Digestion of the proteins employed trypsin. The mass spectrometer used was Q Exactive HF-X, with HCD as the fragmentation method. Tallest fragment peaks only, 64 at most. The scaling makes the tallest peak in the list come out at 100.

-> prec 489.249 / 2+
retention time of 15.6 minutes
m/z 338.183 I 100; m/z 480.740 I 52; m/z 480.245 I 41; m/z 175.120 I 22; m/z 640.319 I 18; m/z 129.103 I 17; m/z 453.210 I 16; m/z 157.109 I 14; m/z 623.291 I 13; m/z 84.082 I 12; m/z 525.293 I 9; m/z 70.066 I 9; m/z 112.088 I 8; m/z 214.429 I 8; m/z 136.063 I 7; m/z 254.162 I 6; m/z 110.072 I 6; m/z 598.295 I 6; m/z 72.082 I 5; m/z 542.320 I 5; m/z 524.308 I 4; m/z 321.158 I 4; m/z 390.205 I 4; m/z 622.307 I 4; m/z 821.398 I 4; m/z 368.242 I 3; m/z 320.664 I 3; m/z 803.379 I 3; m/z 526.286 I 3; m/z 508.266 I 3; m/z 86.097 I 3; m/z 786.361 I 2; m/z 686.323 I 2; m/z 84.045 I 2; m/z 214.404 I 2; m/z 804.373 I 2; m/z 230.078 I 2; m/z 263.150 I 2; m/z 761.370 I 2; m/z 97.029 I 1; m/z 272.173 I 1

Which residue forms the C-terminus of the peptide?
Arginine (R)

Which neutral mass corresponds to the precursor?
It comes to 976.483 Da, via (m/z − 1.00728) × 2.

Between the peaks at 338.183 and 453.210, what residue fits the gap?
Here the gap is 115.027, a match for aspartate (D) with its residue mass of 115.027.

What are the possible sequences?
RPRDDYR
Reliability: 99%

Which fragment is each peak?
{"y2": 338.183, "precursor-NH3^2": 480.740, "precursor-H2O^2": 480.245, "y1": 175.120, "b5": 640.319, "y3": 453.210, "y1-H2O": 157.109, "b5-NH3": 623.291, "b4": 525.293, "imm P": 70.066, "imm R-NH3": 112.088, "b2": 254.162, "y2-NH3": 321.158, "b5-H2O": 622.307, "y6": 821.398, "b5^2": 320.664, "b6": 803.379, "b4-NH3": 508.266, "b6-NH3": 786.361, "y6-NH3": 804.373, "b4^2": 263.150}

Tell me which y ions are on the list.
y1, y2, y3 and y6.

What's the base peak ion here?
The ion y2 accounts for m/z 338.183: the last 2 residues (YR), charge 1+.